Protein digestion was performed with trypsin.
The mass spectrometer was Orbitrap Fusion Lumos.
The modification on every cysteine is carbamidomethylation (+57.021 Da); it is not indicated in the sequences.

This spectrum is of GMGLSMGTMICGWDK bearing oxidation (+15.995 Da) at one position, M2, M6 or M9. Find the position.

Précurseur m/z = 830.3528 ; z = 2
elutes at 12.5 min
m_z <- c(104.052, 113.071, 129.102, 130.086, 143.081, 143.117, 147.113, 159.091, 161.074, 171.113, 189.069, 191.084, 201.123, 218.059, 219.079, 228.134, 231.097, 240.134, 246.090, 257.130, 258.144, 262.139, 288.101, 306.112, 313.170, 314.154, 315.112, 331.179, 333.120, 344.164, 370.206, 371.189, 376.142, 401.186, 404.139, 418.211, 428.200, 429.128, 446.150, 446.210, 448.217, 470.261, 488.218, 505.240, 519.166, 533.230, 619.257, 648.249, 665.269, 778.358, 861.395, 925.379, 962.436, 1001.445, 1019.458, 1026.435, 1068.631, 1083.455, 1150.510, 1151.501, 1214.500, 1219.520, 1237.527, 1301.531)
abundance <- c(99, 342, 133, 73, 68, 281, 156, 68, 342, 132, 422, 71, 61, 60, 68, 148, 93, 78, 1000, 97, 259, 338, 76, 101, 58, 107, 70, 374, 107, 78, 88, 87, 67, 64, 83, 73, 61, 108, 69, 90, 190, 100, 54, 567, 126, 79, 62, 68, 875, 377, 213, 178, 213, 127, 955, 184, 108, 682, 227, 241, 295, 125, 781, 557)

M9 bears the modification, and the peptide is GMGLSMGTM(ox)ICGWDK. Checked against y7 at 925.379, y8 at 1026.435 and y9 at 1083.455: M9 fits, no fit for M6. The fragment evidence, b3 at 246.090, y9 at 1083.455 and y11 at 1301.531, agrees with M9 but not with M2.

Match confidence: very high
Annotated peaks: imm. M (104.052), y1-H2O (129.102), y1-NH3 (130.086), internal GL-CO (143.117), y1 (147.113), imm. W (159.091), a2 (161.074), internal GL (171.113), b2 (189.069), internal SM-CO (191.084), internal LS (201.123), internal CG (218.059), internal SM (219.079), internal GLS-H2O (240.134), b3 (246.090), internal GLS (258.144), y2 (262.139), internal GTM(ox)-H2O (288.101), internal GTM(ox) (306.112), internal CGW (404.139), a5 (418.211), b5-H2O (428.200), b5 (446.210), y3 (448.217), y4-NH3 (488.218), y4 (505.240), internal CGWD (519.166), y9-H2O²⁺ (533.230), y5-NH3 (648.249), y5 (665.269), y6 (778.358), y7-CH4SO (861.395), y7 (925.379), y8-CH4SO (962.436), y9-CH4SO (1019.458), y8 (1026.435), y9 (1083.455), y10 (1214.500), y11-CH4SO (1237.527), y11 (1301.531)